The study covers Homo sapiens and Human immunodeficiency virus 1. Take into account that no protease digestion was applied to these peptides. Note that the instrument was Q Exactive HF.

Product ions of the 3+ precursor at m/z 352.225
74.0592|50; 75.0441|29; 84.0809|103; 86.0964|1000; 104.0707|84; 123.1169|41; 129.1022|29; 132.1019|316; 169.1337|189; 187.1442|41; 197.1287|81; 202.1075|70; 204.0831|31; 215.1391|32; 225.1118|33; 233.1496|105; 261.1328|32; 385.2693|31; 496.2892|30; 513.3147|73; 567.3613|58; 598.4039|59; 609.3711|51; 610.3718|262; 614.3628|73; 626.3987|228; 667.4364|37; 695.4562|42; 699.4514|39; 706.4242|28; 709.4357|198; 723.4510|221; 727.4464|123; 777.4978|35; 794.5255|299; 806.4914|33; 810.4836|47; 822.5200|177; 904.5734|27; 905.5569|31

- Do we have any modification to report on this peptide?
  Modifications to report: none.

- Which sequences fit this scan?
  KIRDIPVTI - 99%

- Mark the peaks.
  imm T = 74.0592 | imm K-NH3 = 84.0809 | imm L/I = 86.0964 | y1 = 132.1019 | int. PV-CO = 169.1337 | int. PV = 197.1287 | y2-H2O = 215.1391 | y2 = 233.1496 | b4-NH3 = 496.2892 | b4 = 513.3147 | a5 = 598.4039 | b5-NH3 = 609.3711 | b5 = 626.3987 | a6 = 695.4562 | b6-NH3 = 706.4242 | b6 = 723.4510 | a7 = 794.5255 | b7 = 822.5200 | b8-H2O = 905.5569

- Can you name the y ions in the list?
  y1 and y2.

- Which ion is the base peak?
  You are looking at imm L/I at m/z 86.0964, which corresponds to the immonium ion of leucine or isoleucine.

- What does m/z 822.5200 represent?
  m/z 822.5200 is due to b7, that is, the first 7 residues (KIRDIPV), charge 1+.